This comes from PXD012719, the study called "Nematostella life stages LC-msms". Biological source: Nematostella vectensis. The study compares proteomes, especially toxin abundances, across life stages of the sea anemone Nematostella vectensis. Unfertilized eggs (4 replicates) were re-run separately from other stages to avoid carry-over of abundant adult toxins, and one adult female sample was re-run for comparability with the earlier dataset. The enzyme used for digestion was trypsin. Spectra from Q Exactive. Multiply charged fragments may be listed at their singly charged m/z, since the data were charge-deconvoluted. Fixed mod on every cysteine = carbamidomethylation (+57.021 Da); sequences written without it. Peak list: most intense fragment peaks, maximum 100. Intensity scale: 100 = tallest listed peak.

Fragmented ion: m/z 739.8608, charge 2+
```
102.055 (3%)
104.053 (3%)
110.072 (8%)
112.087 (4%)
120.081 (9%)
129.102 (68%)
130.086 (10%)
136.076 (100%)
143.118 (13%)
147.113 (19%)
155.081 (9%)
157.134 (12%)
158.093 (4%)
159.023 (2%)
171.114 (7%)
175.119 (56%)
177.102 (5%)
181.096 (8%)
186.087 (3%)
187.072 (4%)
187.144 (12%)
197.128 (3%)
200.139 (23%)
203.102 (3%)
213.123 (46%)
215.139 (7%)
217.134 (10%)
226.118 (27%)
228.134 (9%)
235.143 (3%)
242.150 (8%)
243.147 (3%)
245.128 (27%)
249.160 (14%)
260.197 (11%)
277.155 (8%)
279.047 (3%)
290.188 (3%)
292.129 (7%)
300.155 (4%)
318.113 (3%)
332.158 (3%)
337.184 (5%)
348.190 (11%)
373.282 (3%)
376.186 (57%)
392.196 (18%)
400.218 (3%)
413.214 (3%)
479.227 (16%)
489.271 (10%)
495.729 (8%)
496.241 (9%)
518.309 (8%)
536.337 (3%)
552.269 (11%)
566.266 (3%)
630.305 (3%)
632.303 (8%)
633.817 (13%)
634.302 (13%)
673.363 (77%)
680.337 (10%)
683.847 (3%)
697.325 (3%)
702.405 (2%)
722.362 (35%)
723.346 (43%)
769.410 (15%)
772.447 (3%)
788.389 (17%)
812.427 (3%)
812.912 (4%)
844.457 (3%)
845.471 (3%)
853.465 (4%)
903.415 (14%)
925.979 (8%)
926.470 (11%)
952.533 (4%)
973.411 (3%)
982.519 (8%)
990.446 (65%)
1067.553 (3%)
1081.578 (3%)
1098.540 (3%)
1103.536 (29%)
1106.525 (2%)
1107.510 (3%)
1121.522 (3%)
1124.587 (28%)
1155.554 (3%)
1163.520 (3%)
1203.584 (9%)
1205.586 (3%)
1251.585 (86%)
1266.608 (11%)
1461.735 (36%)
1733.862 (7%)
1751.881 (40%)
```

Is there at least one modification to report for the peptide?
Yep: acetylation on the N-terminus.

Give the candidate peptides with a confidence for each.
(ac)-AVYLSDDPASKDR
Estimated confidence: 99%

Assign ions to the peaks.
y1 +R = 175.119, y6 = 673.363, y6 2+ = 337.184, y7 +D = 788.389, y9 +SD = 990.446, y9 2+ = 495.729, y10 +L = 1103.536, y10 2+ = 552.269, y11 +Y = 1266.608, b2 +(ac)-AV = 213.123, b3 +Y = 376.186, b4 +L = 489.271, b8 = 903.415, y1-NH3 = 158.093, a3 = 348.190, imm. R-NH3 = 112.087, imm. Y = 136.076

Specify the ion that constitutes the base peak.
The ion at m/z 136.076 is imm. Y, corresponding to the immonium ion of tyrosine.

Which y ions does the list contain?
y1, y6, y7, y9, y10 and y11.

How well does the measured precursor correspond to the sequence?
We calculate m/z 739.8597, so the error is +1.5 ppm.

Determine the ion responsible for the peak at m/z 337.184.
The ion y6 2+ accounts for m/z 337.184: the last 6 residues (PASKDR), charge 2+.